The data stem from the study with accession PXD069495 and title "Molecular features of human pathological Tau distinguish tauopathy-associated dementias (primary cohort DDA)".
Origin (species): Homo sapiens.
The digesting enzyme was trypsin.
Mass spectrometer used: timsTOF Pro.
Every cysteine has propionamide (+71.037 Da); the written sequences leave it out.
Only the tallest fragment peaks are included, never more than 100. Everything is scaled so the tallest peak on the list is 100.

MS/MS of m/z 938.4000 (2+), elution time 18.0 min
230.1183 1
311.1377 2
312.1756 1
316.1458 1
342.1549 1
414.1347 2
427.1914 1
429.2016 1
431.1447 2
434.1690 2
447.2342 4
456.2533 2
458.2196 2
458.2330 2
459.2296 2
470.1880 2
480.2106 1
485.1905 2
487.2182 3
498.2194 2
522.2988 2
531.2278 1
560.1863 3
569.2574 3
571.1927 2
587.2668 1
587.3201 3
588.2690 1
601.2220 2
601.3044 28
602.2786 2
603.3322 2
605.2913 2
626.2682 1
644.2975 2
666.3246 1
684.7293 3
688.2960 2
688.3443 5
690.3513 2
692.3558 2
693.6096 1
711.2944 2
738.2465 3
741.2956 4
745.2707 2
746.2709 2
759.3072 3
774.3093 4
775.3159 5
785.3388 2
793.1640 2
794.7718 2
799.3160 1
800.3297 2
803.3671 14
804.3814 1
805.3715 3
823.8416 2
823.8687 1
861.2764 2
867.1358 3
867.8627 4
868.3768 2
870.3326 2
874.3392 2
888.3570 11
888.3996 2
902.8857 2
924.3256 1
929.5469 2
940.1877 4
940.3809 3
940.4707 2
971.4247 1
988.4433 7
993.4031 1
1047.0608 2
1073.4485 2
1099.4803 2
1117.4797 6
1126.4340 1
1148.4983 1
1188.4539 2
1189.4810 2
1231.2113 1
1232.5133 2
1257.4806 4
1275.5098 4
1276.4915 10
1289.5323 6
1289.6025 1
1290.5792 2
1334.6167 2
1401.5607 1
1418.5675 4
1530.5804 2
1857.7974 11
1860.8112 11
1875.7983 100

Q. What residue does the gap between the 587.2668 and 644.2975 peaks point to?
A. The gap amounts to 57.0307; the matching residue is glycine (G) at residue mass 57.0215.

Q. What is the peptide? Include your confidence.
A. AASVEEGDEGQDSPGGQSR
Reliability: near certain

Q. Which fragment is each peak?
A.
| m/z | ion |
|---|---|
| 447.2342 | y4 |
| 601.3044 | y6 +PG |
| 688.3443 | y7 +S |
| 803.3671 | y8 +D |
| 988.4433 | y10 +GQ |
| 1117.4797 | y11 +E |
| 1232.5133 | y12 +D |
| 1289.5323 | y13 +G |
| 1418.5675 | y14 +E |
| 774.3093 | y15²⁺ +E |
| 823.8416 | y16²⁺ +V |
| 902.8857 | y18²⁺ +AS |
| 458.2196 | b5 |
| 587.2668 | b6 +E |
| 644.2975 | b7 +G |
| 759.3072 | b8 +D |
| 888.3570 | b9 +E |
| 1073.4485 | b11 +GQ |
| 1188.4539 | b12 +D |
| 1275.5098 | b13 +S |
| 487.2182 | y5-NH3 |
| 785.3388 | y8-H2O |
| 971.4247 | y10-NH3 |
| 1099.4803 | y11-H2O |
| 1401.5607 | y14-NH3 |
| 1530.5804 | y15-NH3 |
| 569.2574 | b6-H2O |
| 626.2682 | b7-H2O |
| 741.2956 | b8-H2O |
| 870.3326 | b9-H2O |
| 1257.4806 | b13-H2O |
| 1875.7983 | parent |
| 427.1914 | PGGQS internal |

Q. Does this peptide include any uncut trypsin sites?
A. Missed cleavages: none.

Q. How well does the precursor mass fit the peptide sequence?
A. The theoretical m/z is 938.4012, which gives an error of -1.3 ppm.

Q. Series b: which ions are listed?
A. b5, b6, b7, b8, b9, b11, b12 and b13.